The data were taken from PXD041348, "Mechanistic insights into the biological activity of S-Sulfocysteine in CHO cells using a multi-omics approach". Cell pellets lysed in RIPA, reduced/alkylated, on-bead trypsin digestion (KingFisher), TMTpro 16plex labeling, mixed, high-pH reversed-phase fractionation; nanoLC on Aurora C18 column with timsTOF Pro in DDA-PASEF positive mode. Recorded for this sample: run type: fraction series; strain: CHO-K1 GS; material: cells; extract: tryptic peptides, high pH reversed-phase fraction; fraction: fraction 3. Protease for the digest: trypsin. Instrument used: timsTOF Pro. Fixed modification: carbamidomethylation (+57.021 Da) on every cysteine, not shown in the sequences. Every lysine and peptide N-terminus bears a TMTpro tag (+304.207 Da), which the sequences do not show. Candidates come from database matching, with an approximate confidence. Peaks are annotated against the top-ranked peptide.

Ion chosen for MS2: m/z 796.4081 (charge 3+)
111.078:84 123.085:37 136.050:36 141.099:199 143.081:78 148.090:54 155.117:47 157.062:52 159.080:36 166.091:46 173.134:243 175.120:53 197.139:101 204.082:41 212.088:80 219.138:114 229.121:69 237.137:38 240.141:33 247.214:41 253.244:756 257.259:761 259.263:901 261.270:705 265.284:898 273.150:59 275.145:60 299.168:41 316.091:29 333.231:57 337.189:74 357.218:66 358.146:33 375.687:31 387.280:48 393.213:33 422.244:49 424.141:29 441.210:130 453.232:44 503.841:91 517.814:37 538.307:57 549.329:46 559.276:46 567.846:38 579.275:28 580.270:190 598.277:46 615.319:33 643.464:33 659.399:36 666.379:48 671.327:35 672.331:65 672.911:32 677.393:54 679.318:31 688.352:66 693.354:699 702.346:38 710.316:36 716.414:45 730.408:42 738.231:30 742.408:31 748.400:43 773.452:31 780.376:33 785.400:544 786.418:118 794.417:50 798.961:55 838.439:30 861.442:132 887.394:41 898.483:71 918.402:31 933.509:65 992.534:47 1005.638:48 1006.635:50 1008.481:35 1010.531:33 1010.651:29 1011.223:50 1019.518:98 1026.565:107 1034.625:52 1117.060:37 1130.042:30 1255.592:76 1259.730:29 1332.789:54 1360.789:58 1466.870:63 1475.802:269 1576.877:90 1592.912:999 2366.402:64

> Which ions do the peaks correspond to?
| m/z | ion |
|---|---|
| 175.120 | y1 |
| 688.352 | y5 |
| 785.400 | y6 |
| 393.213 | y6(2+) |
| 898.483 | y7 |
| 1026.565 | y8 |
| 580.270 | b2 |
| 693.354 | b3 |
| 861.442 | b5 |
| 1019.518 | b7 |
| 671.327 | y5-17 |

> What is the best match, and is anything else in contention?
CDLPAASLNDQLPQHTFR (confident)